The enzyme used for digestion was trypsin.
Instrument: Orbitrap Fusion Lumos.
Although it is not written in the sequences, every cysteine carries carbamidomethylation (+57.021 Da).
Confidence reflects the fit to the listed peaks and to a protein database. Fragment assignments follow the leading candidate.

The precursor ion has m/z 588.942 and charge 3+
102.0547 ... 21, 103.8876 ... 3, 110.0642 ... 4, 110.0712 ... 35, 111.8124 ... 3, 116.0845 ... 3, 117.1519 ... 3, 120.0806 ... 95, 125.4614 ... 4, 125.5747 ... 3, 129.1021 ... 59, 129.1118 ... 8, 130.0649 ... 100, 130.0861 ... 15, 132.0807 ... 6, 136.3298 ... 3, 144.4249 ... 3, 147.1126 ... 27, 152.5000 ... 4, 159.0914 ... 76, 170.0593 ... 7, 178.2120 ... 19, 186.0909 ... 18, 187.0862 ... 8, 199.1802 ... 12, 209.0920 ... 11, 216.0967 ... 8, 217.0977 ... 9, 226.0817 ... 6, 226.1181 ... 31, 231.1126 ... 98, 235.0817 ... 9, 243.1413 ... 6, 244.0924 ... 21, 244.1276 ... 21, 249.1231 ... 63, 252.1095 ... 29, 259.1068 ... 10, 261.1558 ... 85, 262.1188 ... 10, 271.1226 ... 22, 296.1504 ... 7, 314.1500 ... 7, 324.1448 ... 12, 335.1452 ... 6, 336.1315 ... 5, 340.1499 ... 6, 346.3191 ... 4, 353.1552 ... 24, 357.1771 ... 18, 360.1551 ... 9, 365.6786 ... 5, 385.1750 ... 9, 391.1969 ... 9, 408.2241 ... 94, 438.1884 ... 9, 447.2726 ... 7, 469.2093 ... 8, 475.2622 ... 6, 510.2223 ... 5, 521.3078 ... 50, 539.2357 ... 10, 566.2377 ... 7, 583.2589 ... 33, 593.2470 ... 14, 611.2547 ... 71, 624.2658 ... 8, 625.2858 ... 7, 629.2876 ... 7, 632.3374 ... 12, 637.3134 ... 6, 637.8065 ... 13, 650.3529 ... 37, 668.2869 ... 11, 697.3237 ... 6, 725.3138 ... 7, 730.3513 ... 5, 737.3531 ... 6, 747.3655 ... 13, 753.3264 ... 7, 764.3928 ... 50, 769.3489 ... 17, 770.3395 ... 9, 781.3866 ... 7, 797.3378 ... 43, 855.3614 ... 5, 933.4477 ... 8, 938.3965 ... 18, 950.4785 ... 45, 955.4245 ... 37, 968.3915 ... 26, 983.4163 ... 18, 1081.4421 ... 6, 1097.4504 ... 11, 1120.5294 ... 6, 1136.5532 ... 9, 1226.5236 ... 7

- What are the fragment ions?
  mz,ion
102.0547,a1
110.0712,imm(H)
120.0806,imm(F)
129.1021,y1-H2O
130.0861,y1-NH3
147.1126,y1
159.0914,imm(W)
216.0967,int TN
226.0817,int NE-H2O
244.0924,int NE
244.1276,y2-NH3
249.1231,a2
252.1095,int NH
259.1068,b2-H2O
261.1558,y2
262.1188,int FN
296.1504,int HW-CO
324.1448,int HW
335.1452,int TNH-H2O
353.1552,int TNH
357.1771,int NEL
360.1551,b3-H2O
391.1969,y3-NH3
408.2241,y3
438.1884,int NHW
510.2223,int HWW
521.3078,y4
539.2357,int TNHW
611.2547,b5-H2O
624.2658,int NHWW
632.3374,y5-H2O
637.3134,y9++
650.3529,y5
747.3655,y6-NH3
764.3928,y6
797.3378,b6-H2O
933.4477,y7-NH3
950.4785,y7
983.4163,b7-H2O
1097.4504,b8-H2O
1136.5532,y8

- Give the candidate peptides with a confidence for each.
  1) EFTNHWWNELFNK (99%)

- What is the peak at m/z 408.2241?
  Peak at m/z 408.2241, assigned y3: the last 3 residues (FNK), charge 1+.

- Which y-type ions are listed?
  y1, y2, y3, y4, y5, y6, y7, y8 and y9.

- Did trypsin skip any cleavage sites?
  Missed sites: 0.